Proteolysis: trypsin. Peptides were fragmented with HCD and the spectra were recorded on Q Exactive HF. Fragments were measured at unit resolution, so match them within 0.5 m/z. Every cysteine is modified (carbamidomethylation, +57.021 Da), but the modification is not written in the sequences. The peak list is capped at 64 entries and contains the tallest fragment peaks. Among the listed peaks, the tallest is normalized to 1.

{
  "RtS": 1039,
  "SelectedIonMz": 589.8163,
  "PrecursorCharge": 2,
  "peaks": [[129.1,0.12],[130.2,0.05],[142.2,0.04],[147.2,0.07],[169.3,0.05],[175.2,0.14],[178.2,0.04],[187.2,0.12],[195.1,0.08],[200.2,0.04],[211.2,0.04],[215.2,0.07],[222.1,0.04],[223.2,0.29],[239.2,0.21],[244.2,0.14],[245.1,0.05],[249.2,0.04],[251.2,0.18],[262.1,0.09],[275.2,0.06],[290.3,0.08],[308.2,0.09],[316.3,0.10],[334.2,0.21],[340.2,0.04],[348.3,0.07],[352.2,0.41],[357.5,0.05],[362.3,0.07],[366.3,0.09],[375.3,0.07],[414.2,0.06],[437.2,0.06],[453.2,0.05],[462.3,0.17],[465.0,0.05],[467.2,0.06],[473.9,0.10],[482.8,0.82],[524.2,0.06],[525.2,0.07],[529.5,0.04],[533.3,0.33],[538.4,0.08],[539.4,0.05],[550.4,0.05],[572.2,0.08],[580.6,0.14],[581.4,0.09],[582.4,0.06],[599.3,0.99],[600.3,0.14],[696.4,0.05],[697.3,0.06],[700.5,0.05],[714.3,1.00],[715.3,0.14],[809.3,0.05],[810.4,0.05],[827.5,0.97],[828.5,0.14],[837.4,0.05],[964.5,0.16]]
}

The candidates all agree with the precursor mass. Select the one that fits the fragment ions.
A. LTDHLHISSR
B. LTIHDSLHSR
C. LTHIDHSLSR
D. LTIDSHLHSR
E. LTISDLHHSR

Choice C (LTHIDHSLSR). b and y ions matched to peaks: 11 for A, 13 for B, 17 for C, 7 for D and 6 for E.

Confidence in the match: firm
Fragment assignments:
- 175.2: y1
- 262.1: y2
- 375.3: y3
- 462.3: y4
- 599.3: y5
- 714.3: y6
- 827.5: y7
- 414.2: y7 2+
- 964.5: y8
- 482.8: y8 2+
- 533.3: y9 2+
- 215.2: b2
- 352.2: b3
- 244.2: y2-H2O
- 696.4: y6-H2O
- 697.3: y6-NH3
- 809.3: y7-H2O
- 810.4: y7-NH3
- 473.9: y8-H2O 2+
- 334.2: b3-H2O
- 187.2: a2
- 437.2: a4
- 600.3: y5 13C
- 715.3: y6 13C
- 828.5: y7 13C